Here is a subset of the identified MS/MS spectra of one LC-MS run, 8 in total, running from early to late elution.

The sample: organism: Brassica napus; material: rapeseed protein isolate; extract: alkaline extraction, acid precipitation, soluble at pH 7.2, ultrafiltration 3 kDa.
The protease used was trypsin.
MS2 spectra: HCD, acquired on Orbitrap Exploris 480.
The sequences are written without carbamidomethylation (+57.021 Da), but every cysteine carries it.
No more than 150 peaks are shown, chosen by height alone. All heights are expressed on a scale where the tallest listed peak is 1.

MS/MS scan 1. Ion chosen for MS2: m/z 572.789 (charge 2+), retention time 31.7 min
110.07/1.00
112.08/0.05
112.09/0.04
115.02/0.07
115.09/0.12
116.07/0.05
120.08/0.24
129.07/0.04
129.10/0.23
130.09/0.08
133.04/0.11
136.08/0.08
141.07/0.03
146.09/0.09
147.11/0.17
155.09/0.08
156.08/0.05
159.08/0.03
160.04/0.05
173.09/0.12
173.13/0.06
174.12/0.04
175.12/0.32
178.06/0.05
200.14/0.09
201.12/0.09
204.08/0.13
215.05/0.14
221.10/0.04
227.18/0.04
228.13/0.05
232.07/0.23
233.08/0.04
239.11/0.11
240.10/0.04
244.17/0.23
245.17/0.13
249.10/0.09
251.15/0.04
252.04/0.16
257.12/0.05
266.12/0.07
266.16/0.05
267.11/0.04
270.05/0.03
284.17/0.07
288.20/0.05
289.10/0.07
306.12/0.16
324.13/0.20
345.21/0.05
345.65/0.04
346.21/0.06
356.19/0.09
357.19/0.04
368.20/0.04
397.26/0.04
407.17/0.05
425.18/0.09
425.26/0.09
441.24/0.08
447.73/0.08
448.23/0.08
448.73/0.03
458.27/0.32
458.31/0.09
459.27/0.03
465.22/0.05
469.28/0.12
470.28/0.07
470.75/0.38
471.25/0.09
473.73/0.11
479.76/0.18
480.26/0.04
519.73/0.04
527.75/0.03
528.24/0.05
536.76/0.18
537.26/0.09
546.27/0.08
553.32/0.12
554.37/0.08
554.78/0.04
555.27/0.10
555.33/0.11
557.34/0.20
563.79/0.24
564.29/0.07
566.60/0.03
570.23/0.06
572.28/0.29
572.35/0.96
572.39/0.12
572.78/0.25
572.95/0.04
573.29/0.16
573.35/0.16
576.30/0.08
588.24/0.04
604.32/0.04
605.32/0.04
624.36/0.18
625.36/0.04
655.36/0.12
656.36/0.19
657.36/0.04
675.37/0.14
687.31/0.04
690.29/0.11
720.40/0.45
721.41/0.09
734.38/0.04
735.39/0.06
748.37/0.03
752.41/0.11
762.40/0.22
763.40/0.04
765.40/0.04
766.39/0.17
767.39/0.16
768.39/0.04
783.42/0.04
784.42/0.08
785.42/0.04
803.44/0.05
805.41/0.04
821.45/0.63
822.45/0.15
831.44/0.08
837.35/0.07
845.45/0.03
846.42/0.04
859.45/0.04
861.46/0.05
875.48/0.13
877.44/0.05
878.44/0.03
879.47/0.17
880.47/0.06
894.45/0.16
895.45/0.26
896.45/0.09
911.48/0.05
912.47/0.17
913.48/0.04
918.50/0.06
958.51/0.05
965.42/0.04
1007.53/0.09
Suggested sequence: GEHTYVPVSR
Match confidence: 99%
PTMs: none; Elemental formula: C50H77N15O16; Monoisotopic mass: 1143.5673 Da; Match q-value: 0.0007
Interpreted peaks:
ion	m/z
y1	175.12
y4	458.27
y5	557.34
y6	720.40
y7	821.45
y8	958.51
y8(2+)	479.76
b3	324.13
b4	425.18
b5	588.24
b6	687.31
y4-NH3	441.24
y7-H2O	803.44
y8-H2O(2+)	470.75
b3-H2O	306.12
b4-H2O	407.17
b5-H2O	570.23
a2	159.08
precursor-H2O(2+)	563.79
immonium H	110.07
immonium R-NH3	112.09
immonium Y	136.08
y4 13C	459.27
y8-H2O(2+) 13C	471.25
y8(2+) 13C	480.26
precursor-H2O(2+) 13C	564.29
y6 13C	721.41
y7 13C	822.45

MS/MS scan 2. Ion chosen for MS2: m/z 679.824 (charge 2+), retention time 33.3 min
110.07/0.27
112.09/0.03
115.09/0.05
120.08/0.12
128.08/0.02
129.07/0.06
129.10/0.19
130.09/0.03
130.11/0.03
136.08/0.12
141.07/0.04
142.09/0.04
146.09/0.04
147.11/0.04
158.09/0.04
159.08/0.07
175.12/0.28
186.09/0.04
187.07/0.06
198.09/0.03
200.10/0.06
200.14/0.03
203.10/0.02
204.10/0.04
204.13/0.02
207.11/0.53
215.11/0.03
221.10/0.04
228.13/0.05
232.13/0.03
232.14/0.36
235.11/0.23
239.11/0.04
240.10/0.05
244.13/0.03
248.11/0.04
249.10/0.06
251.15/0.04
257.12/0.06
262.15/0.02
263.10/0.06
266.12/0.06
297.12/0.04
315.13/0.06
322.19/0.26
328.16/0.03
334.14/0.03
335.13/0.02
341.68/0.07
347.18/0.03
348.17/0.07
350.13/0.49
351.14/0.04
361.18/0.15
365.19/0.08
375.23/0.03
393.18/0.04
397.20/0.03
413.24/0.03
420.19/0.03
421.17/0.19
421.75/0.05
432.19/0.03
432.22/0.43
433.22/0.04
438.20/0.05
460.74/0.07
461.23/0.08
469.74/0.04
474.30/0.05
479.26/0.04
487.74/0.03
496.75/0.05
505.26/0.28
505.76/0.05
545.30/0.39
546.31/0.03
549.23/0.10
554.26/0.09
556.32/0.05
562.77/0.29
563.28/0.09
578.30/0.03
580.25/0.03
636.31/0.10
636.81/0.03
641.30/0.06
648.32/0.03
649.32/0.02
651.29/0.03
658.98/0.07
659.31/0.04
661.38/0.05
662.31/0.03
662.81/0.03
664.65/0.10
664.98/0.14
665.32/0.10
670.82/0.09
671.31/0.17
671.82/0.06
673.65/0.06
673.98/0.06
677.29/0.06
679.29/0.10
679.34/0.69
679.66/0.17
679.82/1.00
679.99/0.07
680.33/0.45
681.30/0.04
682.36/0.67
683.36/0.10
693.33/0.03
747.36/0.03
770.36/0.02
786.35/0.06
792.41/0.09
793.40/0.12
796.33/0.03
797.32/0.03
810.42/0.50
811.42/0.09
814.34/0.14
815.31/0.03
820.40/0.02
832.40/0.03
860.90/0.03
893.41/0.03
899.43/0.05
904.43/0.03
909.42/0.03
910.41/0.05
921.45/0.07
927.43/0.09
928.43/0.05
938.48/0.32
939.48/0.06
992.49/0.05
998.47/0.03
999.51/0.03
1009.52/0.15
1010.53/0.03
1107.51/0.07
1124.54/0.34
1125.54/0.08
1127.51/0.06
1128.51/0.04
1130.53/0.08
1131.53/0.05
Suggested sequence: SFDAQQHLAEGR
Match confidence: 99%
PTMs: none; Elemental formula: C57H87N19O20; Monoisotopic mass: 1357.6375 Da; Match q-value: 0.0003; Species: Brassica napus
Interpreted peaks:
ion	m/z
y1	175.12
y2	232.14
y3	361.18
y4	432.22
y5	545.30
y6	682.36
y6(2+)	341.68
y7	810.42
y8	938.48
y8(2+)	469.74
y9	1009.52
y9(2+)	505.26
y10	1124.54
y10(2+)	562.77
y11(2+)	636.31
b2	235.11
b3	350.13
b4	421.17
b5	549.23
b6	677.29
b7	814.34
b8	927.43
b9	998.47
b10	1127.51
y1-NH3	158.09
y2-NH3	215.11
y7-H2O	792.41
y7-NH3	793.40
y7-NH3(2+)	397.20
y8-NH3	921.45
y8-H2O(2+)	460.74
y8-NH3(2+)	461.23
y9-NH3	992.49
y9-NH3(2+)	496.75
y10-NH3	1107.51
y10-NH3(2+)	554.26
b7-H2O	796.33
b7-NH3	797.32
b8-H2O	909.42
b8-NH3	910.41
a2	207.11
a4	393.18
a7	786.35
a8	899.43
precursor-H2O(2+)	670.82
precursor-NH3(2+)	671.31
precursor(2+)	679.82
internal-DA-CO	159.08
internal-DA	187.07
internal-AQ	200.10
internal-HL	251.15
internal-QQ	257.12
internal-FD	263.10
internal-QH	266.12
internal-DAQ	315.13
internal-HLA	322.19
internal-AQQ	328.16
internal-FDA	334.14
immonium H	110.07
immonium R-NH3	112.09
immonium F	120.08
b3 13C	351.14
y4 13C	433.22
y9(2+) 13C	505.76
y5 13C	546.31
y10(2+) 13C	563.28
y11(2+) 13C	636.81
precursor-NH3(2+) 13C	671.82
precursor(2+) 13C	680.33
y6 13C	683.36
y7 13C	811.42
b8 13C	928.43
y8 13C	939.48
y10 13C	1125.54
b10 13C	1128.51

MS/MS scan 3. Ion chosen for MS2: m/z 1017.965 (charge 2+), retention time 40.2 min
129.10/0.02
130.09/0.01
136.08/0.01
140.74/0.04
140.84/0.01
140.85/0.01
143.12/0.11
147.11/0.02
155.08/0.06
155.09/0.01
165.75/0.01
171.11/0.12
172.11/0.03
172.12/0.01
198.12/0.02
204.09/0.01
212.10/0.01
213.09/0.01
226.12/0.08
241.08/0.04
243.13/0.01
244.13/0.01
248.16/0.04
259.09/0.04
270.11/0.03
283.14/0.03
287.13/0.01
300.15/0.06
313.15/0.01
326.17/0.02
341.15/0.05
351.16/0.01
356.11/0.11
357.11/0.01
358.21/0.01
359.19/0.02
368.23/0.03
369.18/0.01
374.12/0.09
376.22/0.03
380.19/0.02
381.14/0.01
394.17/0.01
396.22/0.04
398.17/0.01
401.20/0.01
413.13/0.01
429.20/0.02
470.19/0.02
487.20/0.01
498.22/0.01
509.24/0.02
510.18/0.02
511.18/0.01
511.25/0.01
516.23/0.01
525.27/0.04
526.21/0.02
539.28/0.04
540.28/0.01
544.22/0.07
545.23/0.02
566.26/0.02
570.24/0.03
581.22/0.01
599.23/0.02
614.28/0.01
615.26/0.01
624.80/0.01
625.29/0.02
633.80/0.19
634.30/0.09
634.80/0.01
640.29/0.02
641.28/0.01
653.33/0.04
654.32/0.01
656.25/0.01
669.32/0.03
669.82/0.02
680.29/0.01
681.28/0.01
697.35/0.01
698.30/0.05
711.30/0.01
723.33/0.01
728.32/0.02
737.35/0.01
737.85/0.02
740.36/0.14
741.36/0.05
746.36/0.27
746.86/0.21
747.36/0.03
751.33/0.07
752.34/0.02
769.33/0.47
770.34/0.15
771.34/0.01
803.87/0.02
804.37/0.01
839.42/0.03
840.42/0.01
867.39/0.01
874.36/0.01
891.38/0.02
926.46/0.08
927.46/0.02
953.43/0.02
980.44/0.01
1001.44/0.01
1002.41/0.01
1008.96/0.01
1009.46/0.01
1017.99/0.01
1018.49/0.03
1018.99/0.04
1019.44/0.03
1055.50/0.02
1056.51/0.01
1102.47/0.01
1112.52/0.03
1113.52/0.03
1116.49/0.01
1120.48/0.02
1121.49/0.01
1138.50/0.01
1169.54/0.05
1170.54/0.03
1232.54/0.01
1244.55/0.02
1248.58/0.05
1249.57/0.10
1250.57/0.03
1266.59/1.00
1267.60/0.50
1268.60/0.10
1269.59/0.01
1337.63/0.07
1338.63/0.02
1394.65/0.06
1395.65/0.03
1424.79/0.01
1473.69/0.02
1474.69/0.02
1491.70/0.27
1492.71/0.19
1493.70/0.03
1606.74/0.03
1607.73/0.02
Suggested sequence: GLEEDPGAPGGESVSNYQTK
Match confidence: 99%
PTMs: none; Elemental formula: C85H131N23O35; Monoisotopic mass: 2033.9178 Da; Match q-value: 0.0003
Interpreted peaks:
ion	m/z
y1	147.11
y2	248.16
y3	376.22
y4	539.28
y5	653.33
y6	740.36
y7	839.42
y8	926.46
y9	1055.50
y10	1112.52
y11	1169.54
y12	1266.59
y12(2+)	633.80
y13	1337.63
y13(2+)	669.32
y14	1394.65
y15	1491.70
y15(2+)	746.36
y16	1606.74
y16(2+)	803.87
b2	171.11
b3	300.15
b4	429.20
b5	544.22
b7	698.30
b8	769.33
y1-H2O	129.10
y1-NH3	130.09
y3-H2O	358.21
y3-NH3	359.19
y6-NH3	723.33
y12-H2O	1248.58
y12-NH3	1249.57
y12-H2O(2+)	624.80
y12-NH3(2+)	625.29
y15-H2O	1473.69
y15-H2O(2+)	737.35
y15-NH3(2+)	737.85
b5-H2O	526.21
b7-H2O	680.29
b8-H2O	751.33
a2	143.12
a4	401.20
precursor-H2O(2+)	1008.96
internal-PG	155.08
internal-PGG	212.10
internal-DP	213.09
internal-PGA	226.12
internal-EE-H2O	241.08
internal-LE	243.13
internal-EE	259.09
internal-DPG	270.11
internal-GAPG	283.14
internal-DPGA	341.15
internal-EED-H2O	356.11
internal-EED	374.12
internal-PGAPG	380.19
internal-LEED	487.20
immonium Y	136.08
b2 13C	172.12
internal-EED-H2O 13C	357.11
y4 13C	540.28
b5 13C	545.23
y12(2+) 13C	634.30
y12(2+) 13C2	634.80
y13(2+) 13C	669.82
y6 13C	741.36
y15(2+) 13C	746.86
y15(2+) 13C2	747.36
b8 13C	770.34
b8 13C2	771.34
y16(2+) 13C	804.37
y7 13C	840.42
y8 13C	927.46
precursor-H2O(2+) 13C	1009.46
y9 13C	1056.51
y10 13C	1113.52
y11 13C	1170.54
y12-NH3 13C	1250.57
y12 13C	1267.60
y12 13C2	1268.60
y12 13C3	1269.59
y13 13C	1338.63
y14 13C	1395.65
y15-H2O 13C	1474.69
y15 13C	1492.71
y15 13C2	1493.70

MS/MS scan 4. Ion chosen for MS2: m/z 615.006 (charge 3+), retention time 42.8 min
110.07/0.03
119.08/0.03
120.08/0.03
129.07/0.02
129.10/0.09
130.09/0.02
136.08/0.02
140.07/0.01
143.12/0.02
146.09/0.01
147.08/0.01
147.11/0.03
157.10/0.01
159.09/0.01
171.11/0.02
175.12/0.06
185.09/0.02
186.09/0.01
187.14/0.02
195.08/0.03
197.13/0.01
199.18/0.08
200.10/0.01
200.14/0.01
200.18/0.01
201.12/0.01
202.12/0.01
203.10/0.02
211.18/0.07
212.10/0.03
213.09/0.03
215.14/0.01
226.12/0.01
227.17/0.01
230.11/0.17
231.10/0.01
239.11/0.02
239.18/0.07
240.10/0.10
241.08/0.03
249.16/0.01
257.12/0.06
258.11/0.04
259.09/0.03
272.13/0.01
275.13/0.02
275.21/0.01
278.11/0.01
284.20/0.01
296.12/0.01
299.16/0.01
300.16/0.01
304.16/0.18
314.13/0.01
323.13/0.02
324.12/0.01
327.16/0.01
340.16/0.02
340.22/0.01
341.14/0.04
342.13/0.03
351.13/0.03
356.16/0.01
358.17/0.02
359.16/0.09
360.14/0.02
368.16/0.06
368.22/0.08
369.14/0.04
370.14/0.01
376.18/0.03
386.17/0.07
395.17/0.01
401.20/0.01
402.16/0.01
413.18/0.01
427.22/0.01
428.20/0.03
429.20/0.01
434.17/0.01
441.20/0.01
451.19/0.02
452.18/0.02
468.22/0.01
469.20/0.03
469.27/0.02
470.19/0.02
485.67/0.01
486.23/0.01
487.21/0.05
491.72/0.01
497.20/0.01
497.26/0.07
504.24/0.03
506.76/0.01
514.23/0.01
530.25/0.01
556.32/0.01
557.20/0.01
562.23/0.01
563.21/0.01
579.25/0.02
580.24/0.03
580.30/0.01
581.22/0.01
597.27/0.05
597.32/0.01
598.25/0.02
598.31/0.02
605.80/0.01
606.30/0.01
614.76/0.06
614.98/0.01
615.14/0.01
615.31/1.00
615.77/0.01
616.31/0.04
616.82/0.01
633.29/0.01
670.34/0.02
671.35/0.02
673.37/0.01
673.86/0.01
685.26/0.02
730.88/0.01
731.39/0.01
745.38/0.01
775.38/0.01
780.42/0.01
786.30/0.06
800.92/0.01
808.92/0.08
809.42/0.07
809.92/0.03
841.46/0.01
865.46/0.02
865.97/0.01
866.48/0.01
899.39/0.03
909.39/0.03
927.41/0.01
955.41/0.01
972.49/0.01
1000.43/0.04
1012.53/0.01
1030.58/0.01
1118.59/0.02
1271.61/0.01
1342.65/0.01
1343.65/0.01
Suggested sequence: IIGVDLNPNRFEEAKK
Match confidence: 90%
PTMs: none; Elemental formula: C82H135N23O25; Monoisotopic mass: 1841.9999 Da; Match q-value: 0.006
Interpreted peaks:
ion	m/z
y1	147.11
y2	275.21
y9	1118.59
y10(2+)	616.82
y12(2+)	730.88
y13(2+)	780.42
y14(2+)	808.92
y15(2+)	865.46
b2	227.17
b3	284.20
y1-H2O	129.10
y1-NH3	130.09
a2	199.18
immonium F	120.08
a2 13C	200.18
y14(2+) 13C	809.42
y14(2+) 13C2	809.92
y15(2+) 13C	865.97
y15(2+) 13C2	866.48

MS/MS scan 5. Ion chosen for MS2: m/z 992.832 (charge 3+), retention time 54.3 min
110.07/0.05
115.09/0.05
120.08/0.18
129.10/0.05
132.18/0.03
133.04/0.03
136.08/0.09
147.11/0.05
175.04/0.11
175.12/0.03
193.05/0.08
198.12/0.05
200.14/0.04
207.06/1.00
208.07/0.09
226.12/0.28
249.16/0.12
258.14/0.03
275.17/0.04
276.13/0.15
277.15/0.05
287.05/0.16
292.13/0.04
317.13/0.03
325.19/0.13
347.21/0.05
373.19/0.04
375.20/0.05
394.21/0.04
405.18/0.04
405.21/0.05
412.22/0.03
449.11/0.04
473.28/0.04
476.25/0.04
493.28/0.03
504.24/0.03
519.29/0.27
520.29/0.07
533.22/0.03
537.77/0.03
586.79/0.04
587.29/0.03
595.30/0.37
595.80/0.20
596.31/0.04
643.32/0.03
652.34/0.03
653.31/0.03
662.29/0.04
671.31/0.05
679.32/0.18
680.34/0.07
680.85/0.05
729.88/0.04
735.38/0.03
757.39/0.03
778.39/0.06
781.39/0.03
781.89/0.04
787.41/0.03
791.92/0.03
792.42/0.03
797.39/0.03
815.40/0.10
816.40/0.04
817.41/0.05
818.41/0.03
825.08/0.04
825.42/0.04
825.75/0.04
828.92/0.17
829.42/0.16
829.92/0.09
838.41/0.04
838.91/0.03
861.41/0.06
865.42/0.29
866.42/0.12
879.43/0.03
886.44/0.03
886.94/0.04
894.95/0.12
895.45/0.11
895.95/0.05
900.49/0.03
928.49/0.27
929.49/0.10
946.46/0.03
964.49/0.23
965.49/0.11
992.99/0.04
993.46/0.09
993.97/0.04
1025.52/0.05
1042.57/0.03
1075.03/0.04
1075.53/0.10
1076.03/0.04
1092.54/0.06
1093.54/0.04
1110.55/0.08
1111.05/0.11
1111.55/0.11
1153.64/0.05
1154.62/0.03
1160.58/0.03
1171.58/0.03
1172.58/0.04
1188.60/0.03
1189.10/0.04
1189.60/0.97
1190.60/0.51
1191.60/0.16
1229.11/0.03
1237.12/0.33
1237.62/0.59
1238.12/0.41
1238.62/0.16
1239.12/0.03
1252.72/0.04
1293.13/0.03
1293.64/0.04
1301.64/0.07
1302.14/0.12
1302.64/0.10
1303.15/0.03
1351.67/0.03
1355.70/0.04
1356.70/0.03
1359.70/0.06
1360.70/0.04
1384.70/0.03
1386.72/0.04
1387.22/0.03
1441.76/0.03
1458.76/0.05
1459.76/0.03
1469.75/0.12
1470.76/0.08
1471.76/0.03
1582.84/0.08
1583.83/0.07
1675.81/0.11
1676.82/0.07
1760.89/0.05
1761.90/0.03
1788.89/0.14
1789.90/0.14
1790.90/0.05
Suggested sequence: AGFVEPGVATYLDPDRGVSVEQTDVAGAR
Match confidence: 90%
PTMs: none; Elemental formula: C129H202N36O45; Monoisotopic mass: 2975.4625 Da; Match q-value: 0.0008
Interpreted peaks:
ion	m/z
y1	175.12
y5	473.28
y8	817.41
y9	946.46
y16(2+)	828.92
y17(2+)	886.44
y20(2+)	1075.03
y21(2+)	1110.55
y23(2+)	1188.60
y24(2+)	1237.12
y25(2+)	1301.64
b3	276.13
b4	375.20
b5	504.24
b8	757.39
b11	1092.54
b25(2+)	1302.14
b25-H2O(2+)	1293.13
a4	347.21
a5	476.25
immonium F	120.08
immonium Y	136.08
y8 13C	818.41
y16(2+) 13C	829.42
y16(2+) 13C2	829.92
y17(2+) 13C	886.94
y20(2+) 13C	1075.53
y20(2+) 13C2	1076.03
b11 13C	1093.54
y21(2+) 13C	1111.05
y21(2+) 13C2	1111.55
y23(2+) 13C	1189.10
y24(2+) 13C	1237.62
y24(2+) 13C2	1238.12
y24(2+) 13C3	1238.62
b25-H2O(2+) 13C	1293.64
b25(2+) 13C	1302.64
b25(2+) 13C2	1303.15

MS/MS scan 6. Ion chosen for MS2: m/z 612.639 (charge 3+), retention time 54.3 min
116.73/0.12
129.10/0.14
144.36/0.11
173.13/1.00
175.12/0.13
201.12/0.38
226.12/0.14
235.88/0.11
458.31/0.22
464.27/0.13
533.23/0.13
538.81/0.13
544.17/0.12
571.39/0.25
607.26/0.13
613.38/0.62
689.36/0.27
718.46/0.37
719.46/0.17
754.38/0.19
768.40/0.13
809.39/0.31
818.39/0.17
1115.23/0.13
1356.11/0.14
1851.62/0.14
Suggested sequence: SLEEGDEDDKFLGLLR
Match confidence: 90%
PTMs: none; Elemental formula: C79H126N20O30; Monoisotopic mass: 1834.8949 Da; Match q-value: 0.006
Interpreted peaks:
ion	m/z
y1	175.12
y4	458.31
y5	571.39
y6	718.46
y9(2+)	538.81
y12(2+)	689.36
y14(2+)	818.39
b2	201.12
y14-H2O(2+)	809.39
a2	173.13
y6 13C	719.46

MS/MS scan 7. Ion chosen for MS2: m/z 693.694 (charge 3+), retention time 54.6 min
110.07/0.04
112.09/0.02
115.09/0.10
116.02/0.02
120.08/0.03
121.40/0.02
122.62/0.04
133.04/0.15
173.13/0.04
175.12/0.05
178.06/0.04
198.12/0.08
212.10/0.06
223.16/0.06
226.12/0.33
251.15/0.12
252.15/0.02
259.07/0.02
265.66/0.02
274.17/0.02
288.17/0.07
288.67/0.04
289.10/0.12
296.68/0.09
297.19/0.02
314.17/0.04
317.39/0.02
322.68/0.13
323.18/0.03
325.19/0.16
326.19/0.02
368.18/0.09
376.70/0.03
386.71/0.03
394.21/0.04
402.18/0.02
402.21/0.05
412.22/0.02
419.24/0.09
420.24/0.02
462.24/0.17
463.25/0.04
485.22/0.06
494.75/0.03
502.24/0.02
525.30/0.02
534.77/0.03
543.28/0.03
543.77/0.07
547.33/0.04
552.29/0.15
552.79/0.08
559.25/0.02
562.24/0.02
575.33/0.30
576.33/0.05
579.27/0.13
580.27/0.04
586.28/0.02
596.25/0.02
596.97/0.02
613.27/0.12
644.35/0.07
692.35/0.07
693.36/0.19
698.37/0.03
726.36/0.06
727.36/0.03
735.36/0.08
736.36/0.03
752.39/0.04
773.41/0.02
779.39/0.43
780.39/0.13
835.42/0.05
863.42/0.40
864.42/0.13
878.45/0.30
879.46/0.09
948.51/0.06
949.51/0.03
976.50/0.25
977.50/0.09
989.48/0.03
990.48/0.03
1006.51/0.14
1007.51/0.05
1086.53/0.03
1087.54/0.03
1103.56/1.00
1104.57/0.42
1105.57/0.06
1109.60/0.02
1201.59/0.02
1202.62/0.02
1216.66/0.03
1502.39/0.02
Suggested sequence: HLPNICQIPQVSICPFR
Match confidence: 99%
PTMs: only the fixed ones; Elemental formula: C92H147N27O24S2; Monoisotopic mass: 2078.0554 Da; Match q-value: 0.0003; Species: Brassica napus
Interpreted peaks:
ion	m/z
y1	175.12
y3	419.24
y4	579.27
y6	779.39
y7	878.45
y8	1006.51
y9	1103.56
y9(2+)	552.29
b2	251.15
b4	462.24
b5	575.33
b5(2+)	288.17
b6	735.36
b6(2+)	368.18
b7	863.42
b8	976.50
y3-NH3	402.21
y4-NH3	562.24
y8-NH3	989.48
y8-H2O(2+)	494.75
y9-H2O(2+)	543.28
y9-NH3(2+)	543.77
a2	223.16
a5	547.33
a7	835.42
a8	948.51
internal-PQ-CO	198.12
internal-PN	212.10
internal-PQ	226.12
internal-CQ	289.10
internal-LPN	325.19
internal-ICQ	402.18
internal-PQVS	412.22
internal-PNIC	485.22
internal-PQVSI	525.30
internal-PNICQ	613.27
internal-PNICQI	726.36
immonium H	110.07
immonium R-NH3	112.09
immonium F	120.08
immonium C(cam)	133.04
b2 13C	252.15
b5(2+) 13C	288.67
internal-LPN 13C	326.19
y3 13C	420.24
b4 13C	463.25
y9(2+) 13C	552.79
b5 13C	576.33
y4 13C	580.27
b6 13C	736.36
y6 13C	780.39
b7 13C	864.42
y7 13C	879.46
a8 13C	949.51
b8 13C	977.50
y8-NH3 13C	990.48
y8 13C	1007.51
y9 13C	1104.57
y9 13C2	1105.57

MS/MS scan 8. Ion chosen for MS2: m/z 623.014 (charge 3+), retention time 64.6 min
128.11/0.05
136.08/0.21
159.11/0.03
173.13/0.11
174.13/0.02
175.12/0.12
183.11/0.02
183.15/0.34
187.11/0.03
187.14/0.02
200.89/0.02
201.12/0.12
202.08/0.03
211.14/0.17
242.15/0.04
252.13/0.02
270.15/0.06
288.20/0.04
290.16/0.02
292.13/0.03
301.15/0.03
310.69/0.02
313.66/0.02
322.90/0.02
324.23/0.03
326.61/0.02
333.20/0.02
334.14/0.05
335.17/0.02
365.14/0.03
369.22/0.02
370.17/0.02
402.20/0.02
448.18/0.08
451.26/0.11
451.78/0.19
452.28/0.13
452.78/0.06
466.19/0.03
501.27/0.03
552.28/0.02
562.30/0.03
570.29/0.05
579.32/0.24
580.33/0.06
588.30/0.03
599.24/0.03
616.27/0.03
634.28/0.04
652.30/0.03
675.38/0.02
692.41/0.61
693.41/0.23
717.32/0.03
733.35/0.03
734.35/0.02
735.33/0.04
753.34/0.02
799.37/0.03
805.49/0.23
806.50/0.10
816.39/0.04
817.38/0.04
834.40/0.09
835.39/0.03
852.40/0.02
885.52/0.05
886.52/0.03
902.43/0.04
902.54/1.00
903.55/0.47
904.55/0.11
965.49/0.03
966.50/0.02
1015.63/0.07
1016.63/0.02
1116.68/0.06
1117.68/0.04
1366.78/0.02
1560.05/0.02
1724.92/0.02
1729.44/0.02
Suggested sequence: VTSVNSYTLPILQYIR
Match confidence: 99%
PTMs: none; Elemental formula: C86H139N21O25; Monoisotopic mass: 1866.0251 Da; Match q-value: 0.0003
Interpreted peaks:
ion	m/z
y1	175.12
y2	288.20
y3	451.26
y4	579.32
y4(2+)	290.16
y5	692.41
y6	805.49
y7	902.54
y7(2+)	451.78
y8	1015.63
y9	1116.68
y11	1366.78
b2	201.12
b6	588.30
b8	852.40
b9	965.49
y4-NH3	562.30
y5-NH3	675.38
y7-NH3	885.52
b2-H2O	183.11
b3-H2O	270.15
b4-H2O	369.22
b6-H2O	570.29
b7-H2O	733.35
b8-H2O	834.40
a2	173.13
internal-SV-CO	159.11
internal-LP-CO	183.15
internal-SV	187.11
internal-NS	202.08
internal-LP	211.14
internal-LQ	242.15
internal-QY	292.13
internal-SVN	301.15
internal-LPI	324.23
internal-NSY	365.14
internal-TSVN	402.20
internal-NSYT	466.19
immonium Y	136.08
a2 13C	174.13
y7(2+) 13C	452.28
y7(2+) 13C2	452.78
y4 13C	580.33
y5 13C	693.41
b7-H2O 13C	734.35
y6 13C	806.50
b8-H2O 13C	835.39
y7-NH3 13C	886.52
y7 13C	903.55
y7 13C2	904.55
b9 13C	966.50
y8 13C	1016.63
y9 13C	1117.68